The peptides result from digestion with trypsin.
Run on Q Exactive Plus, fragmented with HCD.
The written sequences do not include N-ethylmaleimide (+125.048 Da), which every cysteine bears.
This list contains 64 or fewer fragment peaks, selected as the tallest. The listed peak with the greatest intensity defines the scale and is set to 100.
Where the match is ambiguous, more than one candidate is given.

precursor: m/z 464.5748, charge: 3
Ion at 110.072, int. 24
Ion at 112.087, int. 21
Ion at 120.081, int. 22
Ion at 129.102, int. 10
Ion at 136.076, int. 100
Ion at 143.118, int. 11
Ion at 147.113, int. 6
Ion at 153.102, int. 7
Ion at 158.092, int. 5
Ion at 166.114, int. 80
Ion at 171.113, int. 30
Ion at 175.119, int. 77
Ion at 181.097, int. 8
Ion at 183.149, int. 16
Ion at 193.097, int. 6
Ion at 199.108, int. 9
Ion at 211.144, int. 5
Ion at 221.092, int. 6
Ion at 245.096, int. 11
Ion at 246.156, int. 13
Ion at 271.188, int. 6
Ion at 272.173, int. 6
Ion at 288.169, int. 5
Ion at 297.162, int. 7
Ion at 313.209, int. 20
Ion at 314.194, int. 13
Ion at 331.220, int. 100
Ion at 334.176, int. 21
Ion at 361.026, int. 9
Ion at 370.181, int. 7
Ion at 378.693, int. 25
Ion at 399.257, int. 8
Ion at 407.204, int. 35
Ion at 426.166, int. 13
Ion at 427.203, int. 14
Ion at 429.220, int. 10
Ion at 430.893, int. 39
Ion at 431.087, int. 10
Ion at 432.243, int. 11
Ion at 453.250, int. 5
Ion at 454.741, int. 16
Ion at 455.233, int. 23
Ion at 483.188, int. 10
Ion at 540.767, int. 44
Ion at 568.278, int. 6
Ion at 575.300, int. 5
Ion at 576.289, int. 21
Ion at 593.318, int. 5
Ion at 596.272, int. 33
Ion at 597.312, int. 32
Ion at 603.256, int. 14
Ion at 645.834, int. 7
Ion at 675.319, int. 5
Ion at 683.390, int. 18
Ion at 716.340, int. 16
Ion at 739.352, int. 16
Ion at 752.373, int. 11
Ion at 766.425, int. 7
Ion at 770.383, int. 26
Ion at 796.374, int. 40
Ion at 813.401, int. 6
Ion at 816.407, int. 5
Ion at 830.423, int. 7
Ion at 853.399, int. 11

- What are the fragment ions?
  immonium H 110.072
immonium R-NH3 112.087
y(1)-NH3 158.092
a(2) 171.113
y(1) 175.119
b(2)-H2O 181.097
b(2) 199.108
y(2) 246.156
y(6)^2 427.203
y(11)^3 430.893
y(9)^2 540.767
y(10)^2 597.312
y(4) 603.256
y(11)^2 645.834
y(5) 716.340
y(6) 853.399

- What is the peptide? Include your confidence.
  {"TPLGGIHLCEAR": "99%"}